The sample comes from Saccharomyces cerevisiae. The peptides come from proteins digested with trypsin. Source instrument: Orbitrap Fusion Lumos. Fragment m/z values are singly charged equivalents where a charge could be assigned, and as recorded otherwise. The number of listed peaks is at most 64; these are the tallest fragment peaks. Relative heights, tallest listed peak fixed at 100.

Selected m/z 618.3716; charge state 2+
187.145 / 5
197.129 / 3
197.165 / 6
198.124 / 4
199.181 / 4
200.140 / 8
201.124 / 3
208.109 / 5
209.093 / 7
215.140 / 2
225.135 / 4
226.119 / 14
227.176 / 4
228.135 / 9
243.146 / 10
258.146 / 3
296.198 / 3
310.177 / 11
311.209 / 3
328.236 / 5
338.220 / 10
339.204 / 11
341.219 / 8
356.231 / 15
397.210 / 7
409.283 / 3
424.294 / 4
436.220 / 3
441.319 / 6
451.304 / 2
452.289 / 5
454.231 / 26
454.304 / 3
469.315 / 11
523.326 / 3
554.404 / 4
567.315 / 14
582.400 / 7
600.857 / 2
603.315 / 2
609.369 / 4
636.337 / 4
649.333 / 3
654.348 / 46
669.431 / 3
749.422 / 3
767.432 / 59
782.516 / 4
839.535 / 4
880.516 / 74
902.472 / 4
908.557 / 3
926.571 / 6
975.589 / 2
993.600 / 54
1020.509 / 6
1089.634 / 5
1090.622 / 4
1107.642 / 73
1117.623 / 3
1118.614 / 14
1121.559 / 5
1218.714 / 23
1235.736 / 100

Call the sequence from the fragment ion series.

Precursor neutral mass is 1234.729 Da (m/z 618.3716, charge state 2+).

y ions in order from the C-terminus, measured from water plus a proton (19.018):
y2 310.177: +291.159 = a gap consistent with K + Y
y3 397.210: +87.033 = S
y4 454.231: +57.021 = G
y5 567.315: +113.084 = L/I
y6 654.348: +87.033 = S
y7 767.432: +113.084 = L/I
y8 880.516: +113.084 = L/I
y9 993.600: +113.084 = L/I
y10 1107.642: +114.042 = N
Step from the last y ion to MH+: 128.09 = K

b series from the N-terminal end, starting value H+ (1.007):
b2 243.146: +242.139 = a gap consistent with E + L/I, or K + N
b3 356.231: +113.085 = L/I
b4 469.315: +113.084 = L/I
b5 582.400: +113.085 = L/I
b6 669.431: +87.031 = S
b7 782.516: +113.085 = L/I
b8 839.535: +57.019 = G
b9 926.571: +87.036 = S
b10 1089.634: +163.063 = Y
Last b ion to MH+ minus water: 128.09 = K

KNILLSIGSYK is the matched peptide, and its calculated mass is 1234.729 Da. The steps do not tell L from I, so the letters chosen there are not shown by the ladders.

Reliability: 0.99
Matched peaks: {"p": 1235.736, "y8": 880.516, "y10": 1107.642, "y7": 767.432, "y9": 993.600, "y6": 654.348, "y4": 454.231, "b3": 356.231, "y5": 567.315, "b2-NH3": 226.119, "y2": 310.177, "b4": 469.315, "b3-NH3": 339.204, "b3-H2O": 338.220, "b2": 243.146, "internal NI": 228.135, "internal NIL": 341.219, "internal NI-CO": 200.140, "y3": 397.210, "b5": 582.400, "a4": 441.319, "b9": 926.571, "b4-NH3": 452.289, "a3": 328.236, "b10": 1089.634, "b8": 839.535, "internal IL-CO": 199.181, "a5": 554.404, "y6-H2O": 636.337, "y10-NH3": 1090.622, "p-H2O++": 609.369, "b2-H2O": 225.135, "internal IL": 227.176, "b7": 782.516, "b6": 669.431, "internal LS": 201.124, "internal NILL": 454.304, "y4-H2O": 436.220, "b9-H2O": 908.557, "y7-H2O": 749.422, "internal SIG": 258.146, "y9-H2O": 975.589, "b4-H2O": 451.304}